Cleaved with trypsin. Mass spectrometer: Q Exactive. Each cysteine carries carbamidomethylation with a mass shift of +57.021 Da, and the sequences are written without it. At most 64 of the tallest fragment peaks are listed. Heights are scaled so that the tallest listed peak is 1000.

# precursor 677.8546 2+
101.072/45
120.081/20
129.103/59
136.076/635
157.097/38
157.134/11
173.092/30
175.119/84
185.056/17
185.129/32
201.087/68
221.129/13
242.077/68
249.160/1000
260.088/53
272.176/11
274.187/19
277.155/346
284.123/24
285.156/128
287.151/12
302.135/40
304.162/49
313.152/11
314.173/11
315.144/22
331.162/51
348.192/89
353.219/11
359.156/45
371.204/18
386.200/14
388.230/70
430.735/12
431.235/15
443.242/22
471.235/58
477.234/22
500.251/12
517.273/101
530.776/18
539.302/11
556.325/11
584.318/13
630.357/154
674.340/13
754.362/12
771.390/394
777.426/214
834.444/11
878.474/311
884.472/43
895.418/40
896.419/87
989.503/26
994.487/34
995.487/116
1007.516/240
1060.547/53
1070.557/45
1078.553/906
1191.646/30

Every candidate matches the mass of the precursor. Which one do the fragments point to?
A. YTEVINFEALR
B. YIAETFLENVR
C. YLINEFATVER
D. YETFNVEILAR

The peptide is YIAETFLENVR (B).

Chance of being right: 99%
Assignments: [(249.16, "a2"), (1078.55, "y9"), (136.08, "imm. Y"), (277.16, "b2"), (878.47, "y7"), (1007.52, "y8"), (777.43, "y6"), (630.36, "y5"), (517.27, "y4"), (348.19, "b3"), (175.12, "y1"), (388.23, "y3"), (201.09, "int. AE"), (1060.55, "y9-18"), (302.14, "int. AET"), (185.13, "int. IA"), (173.09, "int. AE-28"), (1191.65, "y10"), (989.50, "y8-18"), (284.12, "int. AET-18"), (477.23, "b4"), (120.08, "imm. F"), (274.19, "y2"), (530.78, "y9-18^2"), (371.20, "y3-17"), (500.25, "y4-17"), (430.74, "y7-18^2"), (157.13, "int. IA-28"), (314.17, "int. IAE")]
Likely co-fragmented peptide: GVQWIPGWGQAR/2 at m/z 677.86, with b2 157.10, b3 285.16, y4 431.24, b4 471.24, b5 584.32, y6 674.34, y7 771.39, y8 884.47, y9 1070.56